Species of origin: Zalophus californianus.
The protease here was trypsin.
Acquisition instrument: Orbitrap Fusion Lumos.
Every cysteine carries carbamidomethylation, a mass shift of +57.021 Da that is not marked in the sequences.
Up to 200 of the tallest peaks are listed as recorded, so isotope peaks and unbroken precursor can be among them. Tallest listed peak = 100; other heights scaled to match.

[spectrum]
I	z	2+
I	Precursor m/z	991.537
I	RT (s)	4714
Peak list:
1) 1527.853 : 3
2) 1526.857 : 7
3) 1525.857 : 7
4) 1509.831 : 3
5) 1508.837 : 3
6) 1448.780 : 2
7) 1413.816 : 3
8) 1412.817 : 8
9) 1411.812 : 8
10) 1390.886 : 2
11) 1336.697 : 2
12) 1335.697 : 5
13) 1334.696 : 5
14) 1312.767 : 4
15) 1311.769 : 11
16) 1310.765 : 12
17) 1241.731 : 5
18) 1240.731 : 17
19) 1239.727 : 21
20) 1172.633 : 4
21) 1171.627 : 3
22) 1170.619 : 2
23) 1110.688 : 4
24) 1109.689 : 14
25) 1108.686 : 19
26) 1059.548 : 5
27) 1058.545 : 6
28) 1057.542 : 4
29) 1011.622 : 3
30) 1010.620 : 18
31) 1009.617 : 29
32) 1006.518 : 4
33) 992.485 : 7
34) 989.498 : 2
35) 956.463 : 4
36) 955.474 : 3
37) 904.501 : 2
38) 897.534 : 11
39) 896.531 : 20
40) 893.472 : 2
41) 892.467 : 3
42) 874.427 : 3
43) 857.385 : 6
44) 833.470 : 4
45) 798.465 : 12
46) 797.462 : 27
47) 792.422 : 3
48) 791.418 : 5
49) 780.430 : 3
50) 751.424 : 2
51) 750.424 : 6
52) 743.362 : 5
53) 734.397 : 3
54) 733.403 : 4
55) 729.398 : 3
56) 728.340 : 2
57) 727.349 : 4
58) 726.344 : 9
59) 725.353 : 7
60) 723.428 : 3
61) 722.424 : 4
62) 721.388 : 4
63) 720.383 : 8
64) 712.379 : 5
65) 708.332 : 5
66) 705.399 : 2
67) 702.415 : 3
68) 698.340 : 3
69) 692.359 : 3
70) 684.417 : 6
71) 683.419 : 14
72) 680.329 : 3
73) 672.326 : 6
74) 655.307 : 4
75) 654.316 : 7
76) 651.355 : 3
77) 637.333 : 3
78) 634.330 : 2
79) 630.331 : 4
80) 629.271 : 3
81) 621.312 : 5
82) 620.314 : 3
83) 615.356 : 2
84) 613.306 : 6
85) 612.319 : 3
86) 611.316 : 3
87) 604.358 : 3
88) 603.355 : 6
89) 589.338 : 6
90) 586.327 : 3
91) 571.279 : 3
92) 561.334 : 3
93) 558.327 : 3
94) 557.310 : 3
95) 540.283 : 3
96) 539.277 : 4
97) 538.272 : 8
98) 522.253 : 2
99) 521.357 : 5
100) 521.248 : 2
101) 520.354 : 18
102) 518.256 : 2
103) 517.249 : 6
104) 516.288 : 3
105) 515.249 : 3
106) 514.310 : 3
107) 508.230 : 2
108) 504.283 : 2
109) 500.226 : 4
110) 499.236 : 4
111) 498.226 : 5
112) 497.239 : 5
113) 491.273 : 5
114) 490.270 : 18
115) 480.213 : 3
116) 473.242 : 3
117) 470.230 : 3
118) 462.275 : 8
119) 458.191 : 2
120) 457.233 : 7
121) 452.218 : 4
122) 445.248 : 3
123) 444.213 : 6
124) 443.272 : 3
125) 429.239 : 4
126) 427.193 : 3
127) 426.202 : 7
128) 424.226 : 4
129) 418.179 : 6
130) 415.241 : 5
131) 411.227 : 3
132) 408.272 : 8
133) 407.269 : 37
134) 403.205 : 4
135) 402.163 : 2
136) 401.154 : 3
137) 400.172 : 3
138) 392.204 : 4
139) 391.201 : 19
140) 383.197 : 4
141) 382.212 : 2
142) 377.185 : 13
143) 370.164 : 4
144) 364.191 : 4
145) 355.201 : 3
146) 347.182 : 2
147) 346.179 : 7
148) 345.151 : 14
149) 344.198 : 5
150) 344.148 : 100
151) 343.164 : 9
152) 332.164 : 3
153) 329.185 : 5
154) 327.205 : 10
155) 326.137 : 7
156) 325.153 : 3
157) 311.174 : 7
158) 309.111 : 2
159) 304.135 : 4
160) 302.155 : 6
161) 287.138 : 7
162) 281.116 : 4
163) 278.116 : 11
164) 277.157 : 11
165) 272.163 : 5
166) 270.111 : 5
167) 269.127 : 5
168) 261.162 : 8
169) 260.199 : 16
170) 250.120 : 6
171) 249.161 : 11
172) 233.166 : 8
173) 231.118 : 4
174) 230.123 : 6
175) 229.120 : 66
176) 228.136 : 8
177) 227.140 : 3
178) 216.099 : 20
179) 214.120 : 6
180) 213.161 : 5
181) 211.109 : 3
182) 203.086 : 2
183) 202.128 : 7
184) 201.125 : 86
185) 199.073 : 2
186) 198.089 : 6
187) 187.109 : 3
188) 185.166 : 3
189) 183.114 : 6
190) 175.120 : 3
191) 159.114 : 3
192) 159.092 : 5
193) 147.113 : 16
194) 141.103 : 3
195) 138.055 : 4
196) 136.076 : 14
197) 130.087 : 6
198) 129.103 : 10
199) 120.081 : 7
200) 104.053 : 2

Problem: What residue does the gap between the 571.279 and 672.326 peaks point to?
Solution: The peaks are 101.047 apart, matching threonine (T) with residue mass 101.048.

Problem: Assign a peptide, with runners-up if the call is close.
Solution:
1. DLDLNTAMVLVNYIFLK: 0.99

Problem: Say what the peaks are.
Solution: 104.05 imm. M | 120.08 imm. F | 129.10 y1-H2O | 130.09 y1-NH3 | 136.08 imm. Y | 147.11 y1 | 185.17 int(VL-CO) | 198.09 int(NT-H2O) | 201.13 a2 | 202.13 a2 isotope | 203.09 int(AM) | 211.11 b2-H2O | 213.16 int(VL) | 214.12 int(VN) | 216.10 int(NT) | 228.14 int(LN) | 229.12 b2 | 230.12 b2 isotope | 231.12 int(MV) | 233.17 int(IF-CO) | 249.16 int(YI-CO) | 250.12 int(NY-CO) | 260.20 y2 | 261.16 int(IF) | 269.13 int(NTA-H2O) | 277.16 int(YI) | 278.12 int(NY) | 287.14 int(NTA) | 302.16 int(AMV) | 304.14 int(TAM) | 311.17 int(LNT-H2O) | 326.14 b3-H2O | 327.21 int(LVN) | 329.19 int(LNT) | 343.16 int(DLN) | 344.15 b3 | 345.15 b3 isotope | 377.19 int(VNY) | 391.20 int(NYI) | 392.20 int(NYI) isotope | 403.21 int(TAMV) | 407.27 y3 | 408.27 y3 isotope | 415.24 int(AMVL) | 418.18 int(NTAM) | 424.23 int(YIF) | 429.24 a4 | 443.27 int(MVLV) | 444.21 int(DLNT) | 457.23 b4 | 490.27 int(LVNY) | 491.27 int(LVNY) isotope | 520.35 y4 | 521.36 y4 isotope | 538.27 int(NYIF) | 539.28 int(NYIF) isotope | 540.28 int(NYIF) 2nd isotope | 571.28 b5 | 654.32 b6-H2O | 672.33 b6 | 683.42 y5 | 684.42 y5 isotope | 725.35 b7-H2O | 726.34 b7-NH3 | 727.35 b7-NH3 isotope | 743.36 b7 | 780.43 y6-NH3 | 797.46 y6 | 798.47 y6 isotope | 857.39 b8-NH3 | 896.53 y7 | 897.53 y7 isotope | 1009.62 y8 | 1010.62 y8 isotope | 1011.62 y8 2nd isotope | 1108.69 y9 | 1109.69 y9 isotope | 1110.69 y9 2nd isotope | 1239.73 y10 | 1240.73 y10 isotope | 1241.73 y10 2nd isotope | 1310.77 y11 | 1311.77 y11 isotope | 1312.77 y11 2nd isotope | 1411.81 y12 | 1412.82 y12 isotope | 1413.82 y12 2nd isotope | 1508.84 y13-NH3 | 1509.83 y13-NH3 isotope | 1525.86 y13 | 1526.86 y13 isotope | 1527.85 y13 2nd isotope

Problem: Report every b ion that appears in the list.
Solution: b2, b3, b4, b5, b6 and b7.

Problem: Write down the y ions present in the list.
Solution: y1, y2, y3, y4, y5, y6, y7, y8, y9, y10, y11, y12 and y13.

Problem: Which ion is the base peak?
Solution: Peak m/z 344.148 -> b3: the first 3 residues (DLD), charge 1+.